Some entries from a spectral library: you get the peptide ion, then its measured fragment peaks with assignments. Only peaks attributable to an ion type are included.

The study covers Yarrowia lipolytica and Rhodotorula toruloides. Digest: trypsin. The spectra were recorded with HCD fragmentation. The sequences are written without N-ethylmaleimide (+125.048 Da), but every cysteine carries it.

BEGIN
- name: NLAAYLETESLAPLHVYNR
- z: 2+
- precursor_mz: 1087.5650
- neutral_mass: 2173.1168
1) 898.489 100 [y7]
2) 1528.780 48 [y13]
3) 969.520 45 [y8]
4) 1399.729 41 [y12]
5) 1169.642 40 [y10]
6) 1641.861 32 [y14]
7) 299.171 32 [b3]
8) 1298.678 25 [y11]
9) 370.207 20 [b4]
10) 938.488 19 [y16^2]
11) 1804.931 19 [y15]
12) 228.132 17 [b2]
13) 688.348 16 [y5]
14) 1082.617 15 [y9]
15) 1078.547 14 [parent-H2O^2]
16) 533.266 13 [b5]
17) 758.364 13 [b7-NH3]
18) 452.221 11 [y3]
19) 1187.586 11 [b11-H2O]
20) 551.298 10 [y4]
21) 136.076 6 [immonium Y]
END
Match confidence: 0.98

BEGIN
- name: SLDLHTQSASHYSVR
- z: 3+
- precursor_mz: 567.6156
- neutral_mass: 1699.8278
1) 750.861 100 [y13^2]
2) 173.127 80 [a2]
3) 636.807 67 [y11^2]
4) 561.612 57 [parent-H2O^3]
5) 627.801 43 [y11-H2O^2]
6) 524.281 38 [y4]
7) 500.909 37 [y13^3]
8) 316.149 36 [b3]
9) 110.070 30 [immonium H]
10) 462.568 29 [y12^3]
11) 201.122 23 [b2]
12) 1135.547 20 [y10]
13) 693.348 19 [y12^2]
14) 906.441 17 [y8]
15) 748.369 17 [y6]
16) 331.173 17 [y5^2]
17) 175.118 16 [y1]
18) 661.337 16 [y5]
19) 1034.492 15 [y9]
20) 361.218 15 [y3]
21) 819.409 13 [y7]
22) 1022.491 11 [b10-H2O]
23) 741.858 10 [y13-H2O^2]
24) 366.177 10 [y6-NH3^2]
25) 538.606 10 [y14^3]
26) 374.688 10 [y6^2]
27) 453.722 10 [y8^2]
28) 580.279 10 [b11-H2O^2]
29) 508.748 9 [y9-H2O^2]
END
Match confidence: 0.99

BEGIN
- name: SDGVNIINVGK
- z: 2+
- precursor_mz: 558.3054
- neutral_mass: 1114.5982
1) 757.455 100 [y7]
2) 530.328 66 [y5]
3) 331.160 36 [a4]
4) 417.244 32 [y4]
5) 643.412 31 [y6]
6) 204.133 30 [y2]
7) 260.086 20 [b3]
8) 913.542 19 [y9]
9) 856.523 18 [y8]
10) 456.172 15 [b5-NH3]
11) 303.201 15 [y3]
12) 341.144 13 [b4-H2O]
13) 359.155 13 [b4]
14) 586.281 10 [b6]
15) 203.065 10 [b2]
16) 129.101 8 [y1-H2O]
17) 473.198 8 [b5]
18) 569.255 7 [b6-NH3]
19) 514.789 6 [y10^2]
20) 455.188 6 [b5-H2O]
21) 912.474 5 [b9]
22) 568.271 5 [b6-H2O]
23) 228.133 5 [int(NI)]
24) 740.428 5 [y7-NH3]
25) 186.122 5 [y2-H2O]
26) 242.076 4 [b3-H2O]
27) 272.123 4 [int(DGV)]
28) 200.138 4 [int(NI-CO)]
29) 1028.573 4 [y10]
30) 341.217 4 [int(NII)]
31) 147.111 4 [y1]
32) 400.218 4 [y4-NH3]
33) 549.300 4 [parent-H2O^2]
END
Match confidence: 0.99